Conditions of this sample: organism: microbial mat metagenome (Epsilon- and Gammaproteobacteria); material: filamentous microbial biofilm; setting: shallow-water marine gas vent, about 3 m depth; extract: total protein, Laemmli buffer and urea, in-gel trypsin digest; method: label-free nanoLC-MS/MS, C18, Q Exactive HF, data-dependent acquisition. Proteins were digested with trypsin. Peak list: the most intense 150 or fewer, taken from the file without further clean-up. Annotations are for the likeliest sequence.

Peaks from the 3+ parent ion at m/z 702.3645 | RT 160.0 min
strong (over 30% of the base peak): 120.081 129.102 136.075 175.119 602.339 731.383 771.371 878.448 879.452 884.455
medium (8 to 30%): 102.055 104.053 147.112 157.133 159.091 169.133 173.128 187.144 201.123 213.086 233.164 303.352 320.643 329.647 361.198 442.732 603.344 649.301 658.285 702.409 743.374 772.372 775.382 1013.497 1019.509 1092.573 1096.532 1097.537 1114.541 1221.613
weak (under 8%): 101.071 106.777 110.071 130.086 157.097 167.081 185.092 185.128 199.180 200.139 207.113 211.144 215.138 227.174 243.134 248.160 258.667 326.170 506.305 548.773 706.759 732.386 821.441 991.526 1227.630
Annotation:
  175.119 y1+
  361.198 y2+
  602.339 y5+
  731.383 y6+
  878.448 y7+
  991.526 y8+
  1092.573 y9+
  1221.613 y10+
  658.285 b6+
  329.647 b6++
  771.371 b7+
  884.455 b8+
  442.732 b8++
  1013.497 b9+
  1114.541 b10+
  1227.630 b11+
  320.643 b6-H2O++
  1096.532 b10-H2O+
  548.773 b10-H2O++
  743.374 b13-H2O++
  157.133 int. AI-CO
  173.128 int. SL-CO
  185.128 int. AI
  187.144 int. TL-CO
  199.180 int. LI-CO
  201.123 int. SL
  215.138 int. TL
  227.174 int. LI
  243.134 int. IE
  102.055 E immonium
  120.081 F immonium
  159.091 W immonium
  603.344 y5+ isotope
  732.386 y6+ isotope
  772.372 b7+ isotope
  879.452 y7+ isotope
  1097.537 b10-H2O+ isotope
Top candidate: DRANNSLIETLFEGAIWR
ID confidence: confident
Other candidates: n/a
Modified residues: none
Calculated monoisotopic mass: 2104.0702 Da
Error: +0.7 ppm
Explained intensity: 71%
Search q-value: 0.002